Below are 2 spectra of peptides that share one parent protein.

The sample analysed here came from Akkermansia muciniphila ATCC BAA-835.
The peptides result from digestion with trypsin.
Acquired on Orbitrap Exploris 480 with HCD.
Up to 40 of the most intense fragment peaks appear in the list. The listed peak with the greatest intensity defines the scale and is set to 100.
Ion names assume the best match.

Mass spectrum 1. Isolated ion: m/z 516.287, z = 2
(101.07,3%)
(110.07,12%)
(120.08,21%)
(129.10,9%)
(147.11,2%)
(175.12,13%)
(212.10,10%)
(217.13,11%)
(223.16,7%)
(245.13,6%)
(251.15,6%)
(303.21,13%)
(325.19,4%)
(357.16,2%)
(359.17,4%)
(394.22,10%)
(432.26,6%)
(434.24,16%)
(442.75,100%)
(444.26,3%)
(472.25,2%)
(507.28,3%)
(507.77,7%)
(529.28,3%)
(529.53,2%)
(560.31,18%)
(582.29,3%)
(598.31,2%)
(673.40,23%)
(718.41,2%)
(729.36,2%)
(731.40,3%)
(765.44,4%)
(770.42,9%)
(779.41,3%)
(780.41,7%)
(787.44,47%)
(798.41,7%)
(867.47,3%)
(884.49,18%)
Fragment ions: 175.12 (y1), 303.21 (y2), 432.26 (y3), 560.31 (y4), 673.40 (y5), 787.44 (y6), 394.22 (y6^2), 884.49 (y7), 442.75 (y7^2), 245.13 (b2), 359.17 (b3), 472.25 (b4), 729.36 (b6), 770.42 (y6-NH3), 867.47 (y7-NH3), 434.24 (y7-NH3^2), 217.13 (a2), 444.26 (a4), 507.28 (precursor-H2O^2), 507.77 (precursor-NH3^2), 212.10 (PN internal), 325.19 (PNL internal), 582.29 (PNLQE internal), 101.07 (Imm-Q), 120.08 (Imm-F)
Match: FPNLQEKR
Confidence: 99%

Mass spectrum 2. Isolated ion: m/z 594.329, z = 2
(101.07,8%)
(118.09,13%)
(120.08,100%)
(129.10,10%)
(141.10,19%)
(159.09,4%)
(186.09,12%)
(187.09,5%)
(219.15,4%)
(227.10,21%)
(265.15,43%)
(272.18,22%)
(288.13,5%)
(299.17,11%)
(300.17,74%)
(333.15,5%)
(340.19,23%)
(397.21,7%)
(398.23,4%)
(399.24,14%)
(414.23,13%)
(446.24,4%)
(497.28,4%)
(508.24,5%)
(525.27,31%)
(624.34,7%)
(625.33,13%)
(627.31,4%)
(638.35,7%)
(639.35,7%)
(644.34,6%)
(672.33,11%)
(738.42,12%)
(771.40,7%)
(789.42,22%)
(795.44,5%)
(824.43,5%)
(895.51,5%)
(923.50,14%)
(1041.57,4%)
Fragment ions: 118.09 (y1), 265.15 (y2), 789.42 (y7), 300.17 (b2), 399.24 (b3), 625.33 (b5), 738.42 (b6), 795.44 (b7), 923.50 (b8), 771.40 (y7-H2O), 272.18 (a2), 186.09 (GQ internal), 227.10 (PE internal), 299.17 (LGQ internal), 333.15 (GQF internal), 340.19 (PEL internal), 397.21 (PELG internal), 446.24 (LGQF internal), 525.27 (PELGQ internal), 672.33 (PELGQF internal), 101.07 (Imm-Q), 120.08 (Imm-F), 159.09 (Imm-W)
Match: IWVPELGQFV
Confidence: 99%

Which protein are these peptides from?
Large ribosomal subunit protein bL28 (rpmB, B2URC9).

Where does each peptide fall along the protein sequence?
FPNLQEKR (43-50), IWVPELGQFV (51-60).

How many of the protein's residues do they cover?
That is 18 of 87 residues, so 21%.